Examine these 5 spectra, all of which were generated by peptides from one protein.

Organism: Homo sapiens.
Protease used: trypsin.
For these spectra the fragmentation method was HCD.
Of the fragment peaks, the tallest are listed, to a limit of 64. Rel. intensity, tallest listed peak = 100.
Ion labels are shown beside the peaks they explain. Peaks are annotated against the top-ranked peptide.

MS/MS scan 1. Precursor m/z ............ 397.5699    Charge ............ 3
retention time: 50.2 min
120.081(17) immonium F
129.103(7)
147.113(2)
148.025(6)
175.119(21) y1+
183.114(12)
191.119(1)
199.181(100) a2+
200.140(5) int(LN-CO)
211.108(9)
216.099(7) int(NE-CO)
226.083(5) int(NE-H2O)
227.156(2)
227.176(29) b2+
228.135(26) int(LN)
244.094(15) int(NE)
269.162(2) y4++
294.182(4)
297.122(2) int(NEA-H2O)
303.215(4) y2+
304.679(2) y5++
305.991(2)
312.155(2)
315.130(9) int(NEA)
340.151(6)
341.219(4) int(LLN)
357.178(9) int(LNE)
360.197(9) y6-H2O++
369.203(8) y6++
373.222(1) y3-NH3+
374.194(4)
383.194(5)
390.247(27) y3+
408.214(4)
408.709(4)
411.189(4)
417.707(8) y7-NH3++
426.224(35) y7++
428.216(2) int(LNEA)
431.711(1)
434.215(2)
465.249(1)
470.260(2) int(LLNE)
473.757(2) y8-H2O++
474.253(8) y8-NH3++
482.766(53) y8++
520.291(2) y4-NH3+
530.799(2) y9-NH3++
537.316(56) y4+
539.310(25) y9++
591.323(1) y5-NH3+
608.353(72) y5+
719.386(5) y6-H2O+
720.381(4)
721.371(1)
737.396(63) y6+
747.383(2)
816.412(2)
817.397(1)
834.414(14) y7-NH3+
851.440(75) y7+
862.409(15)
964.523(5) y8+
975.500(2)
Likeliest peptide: ILLNEAFSKR
How sure: confident, 99%

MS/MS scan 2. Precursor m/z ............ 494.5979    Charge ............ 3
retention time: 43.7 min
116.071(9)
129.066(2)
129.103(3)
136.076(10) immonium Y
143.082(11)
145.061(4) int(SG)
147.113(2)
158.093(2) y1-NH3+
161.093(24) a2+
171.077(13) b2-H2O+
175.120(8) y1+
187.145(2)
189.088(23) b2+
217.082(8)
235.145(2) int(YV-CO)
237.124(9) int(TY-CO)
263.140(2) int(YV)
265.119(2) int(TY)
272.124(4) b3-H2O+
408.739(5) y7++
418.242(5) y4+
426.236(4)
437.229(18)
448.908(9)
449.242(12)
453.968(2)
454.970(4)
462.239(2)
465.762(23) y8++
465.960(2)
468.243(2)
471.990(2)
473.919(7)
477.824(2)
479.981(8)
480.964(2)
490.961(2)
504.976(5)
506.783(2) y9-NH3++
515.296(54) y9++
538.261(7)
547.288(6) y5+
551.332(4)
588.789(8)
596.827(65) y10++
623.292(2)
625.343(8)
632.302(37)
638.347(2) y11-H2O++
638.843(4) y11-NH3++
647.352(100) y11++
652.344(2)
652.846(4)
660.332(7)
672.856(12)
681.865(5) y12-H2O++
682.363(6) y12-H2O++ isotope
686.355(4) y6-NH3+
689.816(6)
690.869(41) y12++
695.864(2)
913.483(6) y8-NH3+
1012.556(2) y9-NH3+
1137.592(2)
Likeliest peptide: TSTYVNLREVSGR
How sure: confident, 99%

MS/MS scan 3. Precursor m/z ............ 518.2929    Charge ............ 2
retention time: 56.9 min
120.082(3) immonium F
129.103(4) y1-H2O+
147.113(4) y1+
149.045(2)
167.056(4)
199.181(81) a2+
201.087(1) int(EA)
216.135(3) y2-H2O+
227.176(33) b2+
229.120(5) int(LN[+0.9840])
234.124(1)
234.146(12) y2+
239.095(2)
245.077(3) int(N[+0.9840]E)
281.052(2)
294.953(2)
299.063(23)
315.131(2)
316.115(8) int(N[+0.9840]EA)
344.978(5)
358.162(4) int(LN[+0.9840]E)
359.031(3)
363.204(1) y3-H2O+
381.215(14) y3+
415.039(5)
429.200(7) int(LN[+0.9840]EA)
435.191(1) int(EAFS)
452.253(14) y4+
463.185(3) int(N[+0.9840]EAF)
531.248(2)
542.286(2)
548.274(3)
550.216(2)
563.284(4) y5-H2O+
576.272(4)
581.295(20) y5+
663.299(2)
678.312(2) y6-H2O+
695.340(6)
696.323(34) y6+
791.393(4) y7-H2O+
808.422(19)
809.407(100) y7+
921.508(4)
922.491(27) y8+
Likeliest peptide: ILLN[+0.9840]EAFSK
How sure: confident, 99%

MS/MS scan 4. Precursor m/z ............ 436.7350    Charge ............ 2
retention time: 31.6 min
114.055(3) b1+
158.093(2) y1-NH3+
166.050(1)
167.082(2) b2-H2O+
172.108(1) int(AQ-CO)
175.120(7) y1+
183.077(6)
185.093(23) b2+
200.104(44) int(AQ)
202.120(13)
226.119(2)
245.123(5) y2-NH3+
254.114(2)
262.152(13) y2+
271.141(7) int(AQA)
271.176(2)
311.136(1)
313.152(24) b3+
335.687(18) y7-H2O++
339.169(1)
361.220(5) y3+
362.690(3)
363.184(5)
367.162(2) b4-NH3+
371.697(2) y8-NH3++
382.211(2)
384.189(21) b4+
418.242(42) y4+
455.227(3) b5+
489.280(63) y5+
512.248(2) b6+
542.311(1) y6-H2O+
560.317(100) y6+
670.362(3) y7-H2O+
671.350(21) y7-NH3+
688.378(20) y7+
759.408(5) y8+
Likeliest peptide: [+42.0106]-AAQAAGVSR
How sure: confident, 99%

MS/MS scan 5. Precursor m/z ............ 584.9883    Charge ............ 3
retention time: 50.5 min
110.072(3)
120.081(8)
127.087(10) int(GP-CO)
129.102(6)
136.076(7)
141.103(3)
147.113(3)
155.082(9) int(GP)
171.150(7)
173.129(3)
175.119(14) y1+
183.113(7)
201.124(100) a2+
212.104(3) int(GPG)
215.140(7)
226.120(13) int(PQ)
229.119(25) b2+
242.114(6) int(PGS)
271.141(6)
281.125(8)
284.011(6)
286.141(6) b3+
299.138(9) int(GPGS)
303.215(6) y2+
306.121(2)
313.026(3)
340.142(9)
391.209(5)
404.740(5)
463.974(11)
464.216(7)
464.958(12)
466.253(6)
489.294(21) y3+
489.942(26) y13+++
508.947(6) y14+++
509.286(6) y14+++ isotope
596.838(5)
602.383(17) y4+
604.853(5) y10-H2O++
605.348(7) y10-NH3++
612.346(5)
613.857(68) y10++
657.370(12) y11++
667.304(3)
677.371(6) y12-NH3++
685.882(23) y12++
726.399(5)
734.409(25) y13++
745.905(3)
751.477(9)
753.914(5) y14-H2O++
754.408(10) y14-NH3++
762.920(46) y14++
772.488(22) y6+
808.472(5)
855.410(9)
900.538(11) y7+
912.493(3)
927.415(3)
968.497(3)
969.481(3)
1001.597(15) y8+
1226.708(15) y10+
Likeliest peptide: DLGPGSPQTQGIIWKR
How sure: confident, 99%

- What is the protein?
  Calpain-8 (CAPN8, A6NHC0).

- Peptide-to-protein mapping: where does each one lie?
  AAQAAGVSR (2-10), DLGPGSPQTQGIIWKR (62-77), TSTYVNLREVSGR (464-476), ILLNEAFSK (558-566), ILLNEAFSKR (558-567).

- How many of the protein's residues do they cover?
  They cover 48 of 703 residues (7%).